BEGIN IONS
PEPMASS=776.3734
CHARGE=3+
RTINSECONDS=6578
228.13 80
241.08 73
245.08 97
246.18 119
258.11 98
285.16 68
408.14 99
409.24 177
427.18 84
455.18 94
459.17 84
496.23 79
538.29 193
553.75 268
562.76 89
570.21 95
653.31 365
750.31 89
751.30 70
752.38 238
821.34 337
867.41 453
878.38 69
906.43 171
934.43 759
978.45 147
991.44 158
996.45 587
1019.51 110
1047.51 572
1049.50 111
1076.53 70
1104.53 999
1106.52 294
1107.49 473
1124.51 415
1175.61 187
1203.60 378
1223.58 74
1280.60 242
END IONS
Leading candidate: ADYDREALLGVQEDVDEYVK (99%)
PTMs: none; Chemical formula: C101H155N25O38; Bond coverage: 13 of 19; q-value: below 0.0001; Source protein: Reticulocalbin-2 (Rcn2, Q8BP92); Location: 40-59; Organism: Mus musculus; Observed mass: 2326.098 Da
Peaks accounted for: int VQ = 228.13, int ED = 245.08, y2 = 246.18, int QE = 258.11, int GVQ = 285.16, int DEY = 408.14, y3 = 409.24, y4 = 538.29, y9-H2O^2+ = 553.75, y9^2+ = 562.76, y5 = 653.31, b6 = 750.31, y6 = 752.38, b7 = 821.34, y7 = 867.41, a8 = 906.43, b8 = 934.43, y8-H2O = 978.45, y8 = 996.45, a9 = 1019.51, b9 = 1047.51, a10 = 1076.53, b10 = 1104.53, y9-NH3 = 1107.49, y9 = 1124.51, a11 = 1175.61, b11 = 1203.60, y10 = 1223.58, y11 = 1280.60

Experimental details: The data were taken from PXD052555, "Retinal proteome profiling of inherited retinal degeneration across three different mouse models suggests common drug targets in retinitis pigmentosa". The specimen is from Mus musculus. Sample conditions: material: retina; genotype: wild type; health: healthy; time: postnatal day 38; setting: dark rearing to postnatal day 28, then cyclic light rearing for 9 days; sex: male. The proteins had been digested by trypsin. Acquired on Q Exactive with HCD.